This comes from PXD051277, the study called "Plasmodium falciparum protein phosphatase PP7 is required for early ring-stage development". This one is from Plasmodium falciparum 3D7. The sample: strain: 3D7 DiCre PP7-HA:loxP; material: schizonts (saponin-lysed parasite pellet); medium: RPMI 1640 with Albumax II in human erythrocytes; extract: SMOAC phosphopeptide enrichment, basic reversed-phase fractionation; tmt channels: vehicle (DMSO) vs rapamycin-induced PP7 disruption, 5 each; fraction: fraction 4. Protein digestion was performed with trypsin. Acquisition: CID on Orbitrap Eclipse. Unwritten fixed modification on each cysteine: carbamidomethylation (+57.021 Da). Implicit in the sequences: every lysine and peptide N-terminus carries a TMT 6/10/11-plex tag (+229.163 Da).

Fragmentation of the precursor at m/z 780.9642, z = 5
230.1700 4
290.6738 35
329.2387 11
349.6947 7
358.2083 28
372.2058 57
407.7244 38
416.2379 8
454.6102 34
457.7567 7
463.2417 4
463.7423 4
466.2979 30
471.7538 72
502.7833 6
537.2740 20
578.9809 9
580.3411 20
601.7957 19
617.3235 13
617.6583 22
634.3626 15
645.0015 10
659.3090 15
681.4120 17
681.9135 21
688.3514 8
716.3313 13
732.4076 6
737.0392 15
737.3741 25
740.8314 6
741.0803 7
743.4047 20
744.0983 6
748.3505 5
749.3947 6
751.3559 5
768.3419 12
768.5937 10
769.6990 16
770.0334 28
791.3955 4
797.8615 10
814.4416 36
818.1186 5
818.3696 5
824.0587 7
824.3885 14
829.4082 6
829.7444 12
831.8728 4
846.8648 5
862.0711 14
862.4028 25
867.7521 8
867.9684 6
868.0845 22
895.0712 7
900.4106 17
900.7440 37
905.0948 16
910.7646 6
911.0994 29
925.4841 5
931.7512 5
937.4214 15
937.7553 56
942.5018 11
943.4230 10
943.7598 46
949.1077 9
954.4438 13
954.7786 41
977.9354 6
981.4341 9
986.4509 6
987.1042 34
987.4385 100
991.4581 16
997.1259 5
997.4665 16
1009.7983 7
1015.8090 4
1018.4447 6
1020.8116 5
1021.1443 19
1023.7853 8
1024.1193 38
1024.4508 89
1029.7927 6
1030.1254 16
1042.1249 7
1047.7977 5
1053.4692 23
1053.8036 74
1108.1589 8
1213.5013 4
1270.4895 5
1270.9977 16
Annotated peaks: 230.1700 = tag ion, 290.6738 = b3++, 329.2387 = b1, 372.2058 = b4++, 407.7244 = b5++, 454.6102 = y7+++, 463.2417 = b6-NH3++, 463.7423 = b6-NH3++ isotope, 466.2979 = b2, 471.7538 = b6++, 502.7833 = y6++, 537.2740 = b7++, 578.9809 = y10+++, 580.3411 = b3, 601.7957 = b8++, 617.3235 = y11+++, 617.6583 = y11+++ isotope, 634.3626 = y3, 659.3090 = b9++, 681.4120 = y7++, 681.9135 = y7++ isotope, 716.3313 = b10++, 743.4047 = b4, 749.3947 = y4, 769.6990 = y14+++, 770.0334 = y14+++ isotope, 797.8615 = b11++, 814.4416 = b5, 824.0587 = y15+++, 824.3885 = y15+++ isotope, 862.0711 = y16+++, 862.4028 = y16+++ isotope, 867.9684 = y10++, 900.4106 = y17+++, 900.7440 = y17+++ isotope, 925.4841 = y11++, 942.5018 = b6, 943.4230 = y18+++, 987.1042 = y19+++, 987.4385 = y19+++ isotope, 1018.4447 = b20+++, 1029.7927 = y20+++, 1030.1254 = y20+++ isotope, 1053.4692 = y21+++, 1053.8036 = y21+++ isotope, 1270.4895 = b18++
Candidate: VHNYAQMEDNYFET(+79.97)DEEDKRVDEEK
Probability correct: 80%
Runners-up: VHNYAQMEDNY(+79.97)FETDEEDKRVDEEK (20%)
Source protein: Chromodomain-helicase-DNA-binding protein 1 homolog, putative (PF3D7_1023900, Q8IJG6)
Location: 928-952
Neutral mass: 3899.785 Da